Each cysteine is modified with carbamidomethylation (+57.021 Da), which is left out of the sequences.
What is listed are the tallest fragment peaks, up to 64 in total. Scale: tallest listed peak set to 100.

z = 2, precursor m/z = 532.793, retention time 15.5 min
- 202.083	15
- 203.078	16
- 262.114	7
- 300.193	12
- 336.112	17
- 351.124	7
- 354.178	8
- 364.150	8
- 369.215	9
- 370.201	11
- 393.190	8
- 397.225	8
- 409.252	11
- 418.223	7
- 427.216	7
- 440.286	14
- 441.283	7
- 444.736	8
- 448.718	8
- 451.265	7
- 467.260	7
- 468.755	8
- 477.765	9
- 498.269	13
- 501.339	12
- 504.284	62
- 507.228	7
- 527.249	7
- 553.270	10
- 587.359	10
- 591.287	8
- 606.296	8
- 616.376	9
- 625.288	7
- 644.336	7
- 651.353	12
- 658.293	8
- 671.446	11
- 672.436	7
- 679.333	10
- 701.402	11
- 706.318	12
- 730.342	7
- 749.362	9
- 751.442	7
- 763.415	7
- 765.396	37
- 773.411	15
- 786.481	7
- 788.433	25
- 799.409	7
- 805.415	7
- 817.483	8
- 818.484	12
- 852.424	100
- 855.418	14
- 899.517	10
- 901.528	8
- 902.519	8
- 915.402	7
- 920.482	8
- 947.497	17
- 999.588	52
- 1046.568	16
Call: VLSNFPLM[Oxidation]K, probability 99%
Elemental formula: C49H81N11O13S
Monoisotopic mass: 1063.5736 Da
Share of listed intensity explained: 36%
Bond coverage: 4 of 8
Order taken from the database: V1-L2, P6-K9
Assigned peaks: 300.19 b3 | 440.29 y4-CH4SO | 504.28 y4 | 587.36 y5-CH4SO | 651.35 y5 | 701.40 y6-CH4SO | 765.40 y6 | 788.43 y7-CH4SO | 852.42 y7 | 947.50 y8-H2O

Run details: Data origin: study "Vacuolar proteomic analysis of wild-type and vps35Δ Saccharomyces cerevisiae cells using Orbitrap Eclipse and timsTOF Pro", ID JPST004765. Species sampled: Saccharomyces cerevisiae. Experimental condition: strain: BY4741; material: isolated vacuoles; genotype: wild type; time: stationary phase. For digestion, trypsin was used.